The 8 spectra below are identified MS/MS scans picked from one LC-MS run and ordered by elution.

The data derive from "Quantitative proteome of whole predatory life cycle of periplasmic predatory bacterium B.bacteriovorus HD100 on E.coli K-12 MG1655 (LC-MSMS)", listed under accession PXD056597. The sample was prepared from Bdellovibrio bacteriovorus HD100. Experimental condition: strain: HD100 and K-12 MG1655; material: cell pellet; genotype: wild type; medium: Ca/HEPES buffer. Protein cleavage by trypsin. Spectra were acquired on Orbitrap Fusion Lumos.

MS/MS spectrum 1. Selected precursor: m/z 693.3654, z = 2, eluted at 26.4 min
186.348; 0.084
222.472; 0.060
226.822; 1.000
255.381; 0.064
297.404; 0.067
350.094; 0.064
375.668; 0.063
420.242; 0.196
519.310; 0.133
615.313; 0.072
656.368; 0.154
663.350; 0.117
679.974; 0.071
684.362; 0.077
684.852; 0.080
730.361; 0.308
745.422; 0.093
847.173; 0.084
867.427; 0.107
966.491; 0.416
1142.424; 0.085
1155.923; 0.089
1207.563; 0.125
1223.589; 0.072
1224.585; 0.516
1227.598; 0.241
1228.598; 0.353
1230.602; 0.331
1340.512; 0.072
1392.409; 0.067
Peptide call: (+304.21)-DVHPTHYGR
Conf.: 0.90
Theoretical neutral mass: 1384.7172 Da | Protein's organism: Bdellovibrio bacteriovorus
What each peak is: 966.491 [y8], 730.361 [y6], 420.242 [b1], 656.368 [b3], 519.310 [b2], 867.427 [y7], 684.852 [prec-NH3²⁺], 684.362 [prec-H2O²⁺]

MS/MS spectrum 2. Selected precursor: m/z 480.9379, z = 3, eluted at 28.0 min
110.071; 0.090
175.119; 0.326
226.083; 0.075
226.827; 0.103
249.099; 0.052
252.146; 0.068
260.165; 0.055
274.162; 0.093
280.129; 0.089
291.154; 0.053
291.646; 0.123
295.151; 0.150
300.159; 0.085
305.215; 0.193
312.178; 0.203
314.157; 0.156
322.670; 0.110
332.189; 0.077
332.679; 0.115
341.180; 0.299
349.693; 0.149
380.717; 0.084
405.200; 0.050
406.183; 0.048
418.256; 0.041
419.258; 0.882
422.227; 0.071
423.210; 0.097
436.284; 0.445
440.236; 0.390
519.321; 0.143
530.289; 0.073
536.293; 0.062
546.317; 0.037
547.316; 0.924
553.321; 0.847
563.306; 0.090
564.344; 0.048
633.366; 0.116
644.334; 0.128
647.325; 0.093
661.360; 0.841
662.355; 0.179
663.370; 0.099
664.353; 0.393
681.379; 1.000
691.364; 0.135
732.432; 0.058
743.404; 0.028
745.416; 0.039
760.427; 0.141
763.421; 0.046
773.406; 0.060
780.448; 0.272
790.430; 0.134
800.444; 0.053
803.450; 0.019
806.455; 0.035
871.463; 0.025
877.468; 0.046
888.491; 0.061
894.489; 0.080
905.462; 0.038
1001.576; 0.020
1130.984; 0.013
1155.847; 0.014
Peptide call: (+304.21)-NQNVQLQHR
Conf.: 0.99
Theoretical neutral mass: 1439.7918 Da | Protein's organism: Bdellovibrio bacteriovorus
What each peak is: 681.379 [y5], 547.316 [b2], 419.258 [b1], 553.321 [y4], 661.360 [b3], 664.353 [y5-NH3], 440.236 [y3], 175.119 [y1], 780.448 [y6], 312.178 [y2], 305.215 [tag ion], 295.151 [y2-NH3], 519.321 [a2], 760.427 [b4], 644.334 [b3-NH3], 633.366 [a3], 332.679 [y5-NH3²⁺], 423.210 [y3-NH3], 110.071 [imm H], 894.489 [y7], 530.289 [b2-NH3], 422.227 [y3-H2O], 536.293 [y4-NH3], 888.491 [b5], 732.432 [a4], 763.421 [y6-NH3], 877.468 [y7-NH3], 743.404 [b4-NH3], 871.463 [b5-NH3], 1001.576 [b6]

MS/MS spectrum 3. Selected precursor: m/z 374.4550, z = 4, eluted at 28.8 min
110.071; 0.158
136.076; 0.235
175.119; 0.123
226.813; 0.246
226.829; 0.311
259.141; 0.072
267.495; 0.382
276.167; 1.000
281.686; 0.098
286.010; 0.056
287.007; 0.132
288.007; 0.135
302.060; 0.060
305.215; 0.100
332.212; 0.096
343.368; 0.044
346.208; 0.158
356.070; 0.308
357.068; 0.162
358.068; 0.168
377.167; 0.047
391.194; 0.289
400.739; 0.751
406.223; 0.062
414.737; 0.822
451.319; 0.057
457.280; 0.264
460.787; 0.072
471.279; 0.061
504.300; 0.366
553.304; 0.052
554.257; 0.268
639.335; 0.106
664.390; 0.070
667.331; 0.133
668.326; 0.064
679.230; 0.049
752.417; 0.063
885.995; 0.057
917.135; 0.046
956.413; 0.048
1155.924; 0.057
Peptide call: (+304.21)-TREHLYDTR
Conf.: 0.99
Theoretical neutral mass: 1493.7911 Da | Protein's organism: Bdellovibrio bacteriovorus
What each peak is: 276.167 [y2], 414.737 [b4²⁺], 391.194 [y3], 554.257 [y4], 136.076 [imm Y], 110.071 [imm H], 346.208 [b3²⁺], 175.119 [y1], 305.215 [tag ion], 281.686 [b2²⁺], 259.141 [y2-NH3], 406.223 [b4-NH3²⁺], 471.279 [b5²⁺]

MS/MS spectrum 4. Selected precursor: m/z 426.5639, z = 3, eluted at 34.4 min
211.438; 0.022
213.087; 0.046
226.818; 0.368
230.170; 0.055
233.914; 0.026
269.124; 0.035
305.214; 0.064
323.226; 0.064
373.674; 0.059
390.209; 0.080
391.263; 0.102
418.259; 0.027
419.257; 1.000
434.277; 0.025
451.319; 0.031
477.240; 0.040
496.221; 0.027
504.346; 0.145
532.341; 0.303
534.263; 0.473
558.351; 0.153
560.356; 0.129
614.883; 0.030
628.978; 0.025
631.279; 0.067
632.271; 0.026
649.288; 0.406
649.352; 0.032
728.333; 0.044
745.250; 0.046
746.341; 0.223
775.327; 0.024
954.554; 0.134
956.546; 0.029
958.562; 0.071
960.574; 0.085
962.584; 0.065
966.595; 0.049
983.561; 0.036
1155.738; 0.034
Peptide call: (+304.21)-NLPDGSSQR
Conf.: 0.99
Theoretical neutral mass: 1276.6696 Da | Protein's organism: Bdellovibrio bacteriovorus
What each peak is: 419.257 [b1], 534.263 [y5], 649.288 [y6], 532.341 [b2], 746.341 [y7], 504.346 [a2], 391.263 [a1], 390.209 [y3], 631.279 [y6-H2O], 305.214 [tag ion], 373.674 [y7²⁺], 213.087 [internal PD], 728.333 [y7-H2O], 477.240 [y4]

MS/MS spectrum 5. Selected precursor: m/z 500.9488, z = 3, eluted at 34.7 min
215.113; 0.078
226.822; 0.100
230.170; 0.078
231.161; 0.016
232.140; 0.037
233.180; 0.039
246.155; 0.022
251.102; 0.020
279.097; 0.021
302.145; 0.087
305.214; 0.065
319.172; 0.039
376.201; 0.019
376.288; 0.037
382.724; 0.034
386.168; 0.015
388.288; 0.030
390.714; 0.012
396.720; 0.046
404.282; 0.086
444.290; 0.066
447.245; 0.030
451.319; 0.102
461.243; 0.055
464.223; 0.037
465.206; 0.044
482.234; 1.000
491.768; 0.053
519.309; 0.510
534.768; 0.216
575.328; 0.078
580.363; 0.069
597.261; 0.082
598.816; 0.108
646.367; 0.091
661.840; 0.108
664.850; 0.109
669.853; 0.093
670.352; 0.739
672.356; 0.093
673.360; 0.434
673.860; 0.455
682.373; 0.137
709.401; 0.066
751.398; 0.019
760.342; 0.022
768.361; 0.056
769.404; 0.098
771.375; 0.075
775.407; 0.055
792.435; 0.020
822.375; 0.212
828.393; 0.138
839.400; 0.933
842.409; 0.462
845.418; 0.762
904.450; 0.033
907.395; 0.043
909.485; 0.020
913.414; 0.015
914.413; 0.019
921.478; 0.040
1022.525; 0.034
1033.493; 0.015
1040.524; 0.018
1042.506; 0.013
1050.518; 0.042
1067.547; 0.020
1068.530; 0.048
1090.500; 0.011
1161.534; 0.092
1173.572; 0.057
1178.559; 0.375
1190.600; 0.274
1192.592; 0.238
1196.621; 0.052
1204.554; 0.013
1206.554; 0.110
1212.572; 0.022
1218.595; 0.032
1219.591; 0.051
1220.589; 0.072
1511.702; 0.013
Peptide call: (+304.21)-RMAEEEK(+304.21)
Conf.: 0.90
Theoretical neutral mass: 1499.8263 Da | Protein's organism: Bdellovibrio bacteriovorus
What each peak is: 451.319 [y1], 646.367 [b3-NH3], 575.328 [b2-NH3], 580.363 [y2], 709.401 [y3], 305.214 [tag ion], 775.407 [b4-NH3], 461.243 [b5²⁺], 396.720 [b4²⁺], 1050.518 [b6], 921.478 [b5], 1022.525 [a6], 904.450 [b5-NH3], 792.435 [b4], 909.485 [y5], 1040.524 [y6], 231.161 [b1²⁺], 1033.493 [b6-NH3]

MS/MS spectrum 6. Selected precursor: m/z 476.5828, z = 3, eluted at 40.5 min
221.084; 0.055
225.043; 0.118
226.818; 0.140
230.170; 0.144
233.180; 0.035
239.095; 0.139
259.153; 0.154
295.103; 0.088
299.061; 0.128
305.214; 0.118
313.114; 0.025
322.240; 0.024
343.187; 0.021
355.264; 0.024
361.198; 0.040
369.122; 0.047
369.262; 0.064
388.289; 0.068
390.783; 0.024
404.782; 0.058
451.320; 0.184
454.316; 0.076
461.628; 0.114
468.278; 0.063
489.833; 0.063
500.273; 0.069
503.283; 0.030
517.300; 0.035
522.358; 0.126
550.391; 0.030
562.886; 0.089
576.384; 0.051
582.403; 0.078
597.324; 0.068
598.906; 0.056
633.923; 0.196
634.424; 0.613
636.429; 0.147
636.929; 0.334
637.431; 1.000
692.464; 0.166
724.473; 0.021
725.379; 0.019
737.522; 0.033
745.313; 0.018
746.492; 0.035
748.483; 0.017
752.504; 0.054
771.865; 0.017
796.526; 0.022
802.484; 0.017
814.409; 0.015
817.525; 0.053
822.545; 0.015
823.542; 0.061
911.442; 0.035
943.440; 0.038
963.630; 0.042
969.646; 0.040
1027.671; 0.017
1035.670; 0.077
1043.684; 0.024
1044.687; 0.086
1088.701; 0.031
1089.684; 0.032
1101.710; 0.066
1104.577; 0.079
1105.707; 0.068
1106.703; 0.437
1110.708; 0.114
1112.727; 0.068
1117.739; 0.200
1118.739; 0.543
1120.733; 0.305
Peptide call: (+304.21)-YEQADWRR
Conf.: 0.85
Theoretical neutral mass: 1426.7278 Da | Protein's organism: Bdellovibrio bacteriovorus
What each peak is: 259.153 [y3²⁺], 305.214 [tag ion], 500.273 [y3-NH3], 597.324 [b2], 468.278 [b1], 943.440 [y7-NH3], 911.442 [b5], 517.300 [y3], 725.379 [b3]

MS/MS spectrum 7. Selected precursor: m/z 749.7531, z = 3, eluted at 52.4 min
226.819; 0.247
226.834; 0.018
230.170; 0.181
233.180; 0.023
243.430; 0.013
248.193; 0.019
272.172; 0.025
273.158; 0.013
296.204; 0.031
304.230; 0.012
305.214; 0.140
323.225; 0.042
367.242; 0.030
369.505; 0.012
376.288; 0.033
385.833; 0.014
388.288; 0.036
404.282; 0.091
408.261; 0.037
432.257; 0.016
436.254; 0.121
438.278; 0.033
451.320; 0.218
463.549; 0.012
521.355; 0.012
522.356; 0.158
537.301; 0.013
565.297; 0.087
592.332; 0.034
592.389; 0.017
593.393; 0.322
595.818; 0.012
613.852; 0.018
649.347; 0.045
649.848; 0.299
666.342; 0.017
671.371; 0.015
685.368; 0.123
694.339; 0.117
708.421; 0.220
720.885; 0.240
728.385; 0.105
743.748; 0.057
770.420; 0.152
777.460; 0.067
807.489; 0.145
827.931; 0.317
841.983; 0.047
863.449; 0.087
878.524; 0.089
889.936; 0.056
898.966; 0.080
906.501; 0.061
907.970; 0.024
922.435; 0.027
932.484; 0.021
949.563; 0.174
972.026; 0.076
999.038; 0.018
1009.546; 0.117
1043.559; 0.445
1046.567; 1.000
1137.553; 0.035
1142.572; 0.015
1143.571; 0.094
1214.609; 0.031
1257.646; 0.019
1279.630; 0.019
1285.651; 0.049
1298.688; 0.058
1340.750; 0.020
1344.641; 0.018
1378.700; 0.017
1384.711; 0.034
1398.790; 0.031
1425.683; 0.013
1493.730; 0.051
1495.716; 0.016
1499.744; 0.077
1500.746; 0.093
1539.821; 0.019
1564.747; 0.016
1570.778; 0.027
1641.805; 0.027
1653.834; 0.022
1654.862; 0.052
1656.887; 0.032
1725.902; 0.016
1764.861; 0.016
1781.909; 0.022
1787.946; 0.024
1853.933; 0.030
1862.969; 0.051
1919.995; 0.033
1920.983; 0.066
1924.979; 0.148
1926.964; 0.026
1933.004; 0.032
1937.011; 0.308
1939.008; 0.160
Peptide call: (+304.21)-MEEGK(+304.21)DAAVDAAK(+304.21)
Conf.: 0.99
Theoretical neutral mass: 2246.2398 Da | Protein's organism: Bdellovibrio bacteriovorus
What each peak is: 593.393 [y3], 827.931 [b10²⁺], 649.848 [b6²⁺], 720.885 [b8²⁺], 708.421 [y4], 451.320 [y1], 949.563 [y7], 522.356 [y2], 770.420 [b9²⁺], 807.489 [y5], 305.214 [tag ion], 685.368 [b7²⁺], 436.254 [b1], 694.339 [b3], 878.524 [y6], 863.449 [b11²⁺], 565.297 [b2], 898.966 [b12²⁺], 777.460 [y10²⁺], 906.501 [y12²⁺], 1298.688 [b6], 743.748 [prec-H2O³⁺], 1654.862 [b10], 841.983 [y11²⁺], 408.261 [a1], 592.332 [b5²⁺], 1539.821 [b9], 666.342 [a3], 1725.902 [b11], 537.301 [a2]

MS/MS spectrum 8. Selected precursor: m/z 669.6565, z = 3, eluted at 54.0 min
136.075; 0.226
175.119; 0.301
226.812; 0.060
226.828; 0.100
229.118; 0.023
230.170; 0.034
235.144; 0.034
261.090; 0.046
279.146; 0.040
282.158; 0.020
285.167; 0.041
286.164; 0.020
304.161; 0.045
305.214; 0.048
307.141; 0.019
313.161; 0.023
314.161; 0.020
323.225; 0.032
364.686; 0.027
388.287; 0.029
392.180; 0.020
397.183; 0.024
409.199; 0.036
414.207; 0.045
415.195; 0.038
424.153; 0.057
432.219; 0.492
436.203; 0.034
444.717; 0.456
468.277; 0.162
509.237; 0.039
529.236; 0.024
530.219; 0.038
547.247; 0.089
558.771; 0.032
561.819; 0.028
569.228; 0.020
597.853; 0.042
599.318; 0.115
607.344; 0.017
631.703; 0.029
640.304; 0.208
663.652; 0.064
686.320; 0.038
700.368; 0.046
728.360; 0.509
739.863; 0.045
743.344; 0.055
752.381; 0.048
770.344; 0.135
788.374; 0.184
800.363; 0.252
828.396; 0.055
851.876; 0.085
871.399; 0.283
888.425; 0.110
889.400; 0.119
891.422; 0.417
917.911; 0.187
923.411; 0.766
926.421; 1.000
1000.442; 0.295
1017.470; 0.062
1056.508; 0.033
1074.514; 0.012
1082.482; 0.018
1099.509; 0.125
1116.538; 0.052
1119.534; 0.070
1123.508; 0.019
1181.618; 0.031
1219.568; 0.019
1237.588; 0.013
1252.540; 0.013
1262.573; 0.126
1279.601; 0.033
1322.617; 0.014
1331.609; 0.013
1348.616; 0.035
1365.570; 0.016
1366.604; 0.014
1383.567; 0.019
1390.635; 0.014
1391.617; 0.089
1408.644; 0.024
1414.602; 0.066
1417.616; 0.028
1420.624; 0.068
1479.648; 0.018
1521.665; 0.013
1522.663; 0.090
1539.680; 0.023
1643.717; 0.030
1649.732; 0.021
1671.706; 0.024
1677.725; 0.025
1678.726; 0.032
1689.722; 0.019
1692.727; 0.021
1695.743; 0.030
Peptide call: (+304.21)-YMEYVEAGGRDQER
Conf.: 0.99
Theoretical neutral mass: 2005.9488 Da | Protein's organism: Bdellovibrio bacteriovorus
What each peak is: 728.360 [b3], 432.219 [y3], 444.717 [y8²⁺], 891.422 [b4], 175.119 [y1], 1000.442 [y9-NH3], 871.399 [y8-NH3], 800.363 [y7-NH3], 136.075 [imm Y], 640.304 [y11²⁺], 788.374 [b11²⁺], 468.277 [b1], 770.344 [y13²⁺], 1262.573 [y11-NH3], 1099.509 [y10-NH3], 599.318 [b2], 888.425 [y8], 1522.663 [y13-NH3], 547.247 [y4], 1391.617 [y12-NH3], 1119.534 [b6], 663.652 [prec-H2O³⁺], 1017.470 [y9], 424.153 [internal MEY], 743.344 [y6-NH3], 1116.538 [y10], 305.214 [tag ion], 261.090 [internal ME], 700.368 [a3], 304.161 [y2], 414.207 [y3-H2O], 509.237 [y9²⁺], 530.219 [y4-NH3], 415.195 [y3-NH3], 686.320 [y5-NH3], 409.199 [y7²⁺], 436.203 [y8-NH3²⁺], 1279.601 [y11], 558.771 [y10²⁺], 529.236 [y4-H2O], 1408.644 [y12], 229.118 [internal VE], 1539.680 [y13], 392.180 [internal EYV], 1390.635 [y12-H2O], 1521.665 [y13-H2O]